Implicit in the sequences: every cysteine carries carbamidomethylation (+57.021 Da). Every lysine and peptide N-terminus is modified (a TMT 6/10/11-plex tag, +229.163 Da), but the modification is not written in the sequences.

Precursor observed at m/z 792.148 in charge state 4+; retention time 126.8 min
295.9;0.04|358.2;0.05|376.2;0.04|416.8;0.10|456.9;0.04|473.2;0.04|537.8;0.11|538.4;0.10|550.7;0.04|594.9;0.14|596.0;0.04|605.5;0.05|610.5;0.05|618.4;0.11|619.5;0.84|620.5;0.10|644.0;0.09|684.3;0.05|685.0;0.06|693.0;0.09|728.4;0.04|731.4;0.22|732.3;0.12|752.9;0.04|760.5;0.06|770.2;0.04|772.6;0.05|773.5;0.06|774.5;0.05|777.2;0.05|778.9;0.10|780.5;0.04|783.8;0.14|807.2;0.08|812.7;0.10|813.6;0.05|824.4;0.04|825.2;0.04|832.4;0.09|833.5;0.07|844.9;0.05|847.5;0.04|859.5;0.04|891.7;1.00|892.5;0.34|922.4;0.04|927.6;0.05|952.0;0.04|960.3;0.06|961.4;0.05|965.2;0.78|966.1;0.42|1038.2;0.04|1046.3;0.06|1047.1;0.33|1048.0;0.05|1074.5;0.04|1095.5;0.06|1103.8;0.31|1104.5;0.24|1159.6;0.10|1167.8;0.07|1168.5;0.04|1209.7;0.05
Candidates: {"QPYITQNYFPVGTVVEYECRPGYR": "highly likely"}
Modified residues: only the fixed ones
Backbone bonds with an ion: 8 of 23
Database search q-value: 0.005
Species: Homo sapiens
Neutral mass: 3164.563 Da
Order not fixed by the main ion series: P2-Y3, P10-R24
Fragment annotation: 358.2 (b1); 416.8 (b5++); 537.8 (b7++); 594.9 (y15+++); 618.4 (b3); 619.5 (b8++); 644.0 (y16+++); 693.0 (b9++); 731.4 (b4); 732.3 (b4 iso1); 778.9 (y19+++); 812.7 (y20+++); 832.4 (b5); 891.7 (y15++); 965.2 (y16++); 1074.5 (b7); 1103.8 (y18++); 1167.8 (y19++)

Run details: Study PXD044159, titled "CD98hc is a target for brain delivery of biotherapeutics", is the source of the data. The biological material was derived from Homo sapiens. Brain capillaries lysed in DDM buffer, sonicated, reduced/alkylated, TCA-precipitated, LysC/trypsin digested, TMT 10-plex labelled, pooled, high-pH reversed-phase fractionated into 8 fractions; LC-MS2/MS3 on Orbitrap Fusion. Proteins were cut into peptides with trypsin. Mass spectrometer Orbitrap Fusion, fragmentation CID. Fragments were measured at unit resolution, so match them within 0.5 m/z.